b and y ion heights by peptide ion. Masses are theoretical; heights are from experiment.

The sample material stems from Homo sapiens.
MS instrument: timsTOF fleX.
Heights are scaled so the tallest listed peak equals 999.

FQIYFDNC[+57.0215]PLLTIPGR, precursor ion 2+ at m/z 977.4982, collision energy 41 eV
814.377 692 b6
866.546 903 y8
928.420 999 b7
1026.576 788 y9
1088.451 423 b8
1140.619 500 y10
1402.715 442 y12

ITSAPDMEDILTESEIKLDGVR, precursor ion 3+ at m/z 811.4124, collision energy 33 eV
716.328 700 b7
924.475 545 y16++
981.988 467 y17++
1030.514 804 y18++
1066.033 999 y19++
1109.549 376 y20++

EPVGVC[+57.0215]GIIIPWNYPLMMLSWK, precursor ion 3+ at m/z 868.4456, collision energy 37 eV
783.386 354 y12++
812.397 161 b8
908.473 999 y7
925.481 854 b9
1005.526 919 y8
1038.565 387 b10
1135.618 161 b11
1168.589 354 y9

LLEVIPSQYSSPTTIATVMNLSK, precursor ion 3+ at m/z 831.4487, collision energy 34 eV
589.826 255 y11++
806.916 999 y15++
863.466 764 y8
880.514 529 b8
962.988 627 y18++
976.550 568 y9
1043.577 803 b9
1069.064 235 y20++
1077.597 411 y10
1130.609 529 b10
1133.585 450 y21++
1178.645 196 y11

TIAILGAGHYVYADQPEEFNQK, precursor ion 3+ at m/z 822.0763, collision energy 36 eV
891.421 289 y7
900.452 105 b17++
912.913 491 y15++
948.432 421 y16++
976.942 999 y17++
997.547 789 b10
1019.479 342 y8
1033.484 254 y18++
1090.026 500 y19++
1096.615 368 b11
1125.545 526 y20++
1134.506 543 y9

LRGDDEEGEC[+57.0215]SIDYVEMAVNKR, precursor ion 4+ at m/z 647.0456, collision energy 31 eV
581.227 252 b10++
681.286 450 b12++
718.403 315 y6
820.331 324 b14++
847.445 108 y7
857.400 351 y14++
872.374 549 b8
885.911 576 y15++
946.514 423 y8
950.432 909 y16++
1001.417 999 b9
1035.425 414 b18++
1109.577 342 y9

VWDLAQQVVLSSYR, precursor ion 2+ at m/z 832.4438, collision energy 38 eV
823.467 412 y7
841.420 238 b7
940.489 634 b8
951.526 951 y8
1039.557 650 b9
1079.584 666 y9
1150.621 714 y10
1152.641 999 b10